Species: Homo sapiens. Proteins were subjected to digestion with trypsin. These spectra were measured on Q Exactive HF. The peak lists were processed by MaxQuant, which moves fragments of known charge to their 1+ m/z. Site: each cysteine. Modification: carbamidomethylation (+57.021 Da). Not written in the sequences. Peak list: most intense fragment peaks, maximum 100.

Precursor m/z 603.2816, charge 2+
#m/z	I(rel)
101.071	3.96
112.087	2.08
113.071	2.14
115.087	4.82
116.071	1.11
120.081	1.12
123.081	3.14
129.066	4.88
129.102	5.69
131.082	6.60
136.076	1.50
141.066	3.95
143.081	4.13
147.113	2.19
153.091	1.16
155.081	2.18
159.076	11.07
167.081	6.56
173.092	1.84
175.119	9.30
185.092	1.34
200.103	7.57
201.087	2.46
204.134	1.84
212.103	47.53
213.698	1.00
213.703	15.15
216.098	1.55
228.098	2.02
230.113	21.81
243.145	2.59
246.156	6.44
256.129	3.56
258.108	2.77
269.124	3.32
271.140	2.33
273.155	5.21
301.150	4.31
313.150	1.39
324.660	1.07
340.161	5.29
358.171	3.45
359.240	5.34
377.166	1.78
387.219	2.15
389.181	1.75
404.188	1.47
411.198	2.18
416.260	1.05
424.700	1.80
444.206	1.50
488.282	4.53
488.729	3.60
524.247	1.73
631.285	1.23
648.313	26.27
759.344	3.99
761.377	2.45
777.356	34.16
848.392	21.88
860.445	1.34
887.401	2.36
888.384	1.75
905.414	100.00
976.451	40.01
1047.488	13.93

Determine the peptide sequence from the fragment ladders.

The neutral mass is 1204.549 Da for the 2+ precursor at m/z 603.2816.

The y series is read from the C-terminus and starts from water plus a proton (19.018):
y1 175.119: +156.101 = R
y2 246.156: +71.037 = A
y3 359.240: +113.084 = L/I
y4 488.282: +129.042 = E
y5 648.313: +160.031 = C(+57.02)
y6 777.356: +129.043 = E
y7 848.392: +71.036 = A
y8 905.414: +57.022 = G
y9 976.451: +71.037 = A
y10 1047.488: +71.037 = A
Last y ion to MH+: 158.07 = a gap that may be A + S, or G + T (this step gives no order)

b series, read from the N-terminus, beginning at a proton (1.007):
b2 159.076: +158.069 = a gap that may be A + S, or G + T (this step gives no order)
b3 230.113: +71.037 = A
b4 301.150: +71.037 = A
b5 358.171: +57.021 = G

So far the sequence reads [158.069]AAGAECELAR, with masses in place of the unread parts. Each L may be isoleucine.

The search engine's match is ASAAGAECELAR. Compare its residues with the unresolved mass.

- AS: calculated 158.069, observed 158.069
Total: 1204.551 Da calculated, 1204.549 Da from the precursor.

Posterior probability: 99%
Annotated peaks:
- y1, 175.119
- y2, 246.156
- y3, 359.240
- y4, 488.282
- y5, 648.313
- y6, 777.356
- y6²⁺, 389.181
- y7, 848.392
- y7²⁺, 424.700
- y8, 905.414
- y9, 976.451
- y9²⁺, 488.729
- y10, 1047.488
- y10²⁺, 524.247
- b2, 159.076
- b3, 230.113
- b4, 301.150
- b5, 358.171
- y5-NH3, 631.285
- y6-H2O, 759.344
- y8-H2O, 887.401
- y8-NH3, 888.384
- y8-H2O²⁺, 444.206
- b2-H2O, 141.066
- b3-H2O, 212.103
- b5-H2O, 340.161
- b6-H2O, 411.198
- a2, 131.082
- a4, 273.155
- int AG-CO, 101.071
- int AA-CO, 115.087
- int AG, 129.066
- int AA, 143.081
- int AE-CO, 173.092
- int AAG, 200.103
- int AE, 201.087
- int GAE, 258.108
- int AAGA, 271.140
- immonium R-NH3, 112.087